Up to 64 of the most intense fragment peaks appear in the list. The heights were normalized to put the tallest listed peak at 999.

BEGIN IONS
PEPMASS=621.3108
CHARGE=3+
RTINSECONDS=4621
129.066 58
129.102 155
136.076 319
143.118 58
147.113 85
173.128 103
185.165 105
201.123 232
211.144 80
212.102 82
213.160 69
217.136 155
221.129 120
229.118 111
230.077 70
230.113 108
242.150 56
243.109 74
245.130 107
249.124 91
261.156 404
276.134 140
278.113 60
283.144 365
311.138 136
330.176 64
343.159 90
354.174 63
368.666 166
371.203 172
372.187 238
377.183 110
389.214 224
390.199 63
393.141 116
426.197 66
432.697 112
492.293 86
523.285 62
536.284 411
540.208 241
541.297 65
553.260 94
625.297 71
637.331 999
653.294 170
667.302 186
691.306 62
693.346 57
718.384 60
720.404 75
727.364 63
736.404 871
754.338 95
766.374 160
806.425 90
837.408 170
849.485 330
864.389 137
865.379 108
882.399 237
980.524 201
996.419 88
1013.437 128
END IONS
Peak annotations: 637.33 = y5 | 736.40 = y6 | 536.28 = y4 | 261.16 = y2 | 283.14 = a2 | 849.49 = y7 | 136.08 = imm. Y | 540.21 = b4 | 372.19 = y3-NH3 | 882.40 = b7 | 201.12 = internal-VT | 389.21 = y3 | 980.52 = y8 | 371.20 = y3-H2O | 653.29 = b5 | 129.10 = y1-H2O | 217.14 = internal-ML-CO | 276.13 = internal-FQ | 864.39 = b7-H2O | 311.14 = b2 | 1013.44 = b8 | 221.13 = internal-TF-CO | 393.14 = internal-YND | 229.12 = internal-DL | 377.18 = internal-TFQ | 230.11 = internal-TQ | 865.38 = b7-NH3 | 245.13 = internal-ML | 185.17 = internal-LV-CO | 173.13 = internal-VT-CO | 754.34 = b6 | 249.12 = internal-TF | 343.16 = internal-NDL | 996.42 = b8-NH3 | 147.11 = y1 | 212.10 = internal-TQ-H2O | 243.11 = internal-QN | 625.30 = a5 | 230.08 = internal-ND | 213.16 = internal-LV | 278.11 = internal-YN | 718.38 = y6-H2O
Top hit: FYNDLTQMLVTFQNK (prob. 0.99)
Modifications: none; Chemical formula: C85H128N20O25S; Intensity explained: 81%; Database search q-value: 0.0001; Protein match: BRO1 domain-containing protein (PSYICH_LOCUS7960, A0A9P0CPY3); Organism: Psylliodes chrysocephalus; Observed mass: 1860.911 Da

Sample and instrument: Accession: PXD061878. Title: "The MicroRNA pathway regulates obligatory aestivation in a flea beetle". Source species: Psylliodes chrysocephalus. Sample details: material: whole body, adult females (pool of 4). For digestion, trypsin was used. Which instrument and fragmentation? Q Exactive and HCD.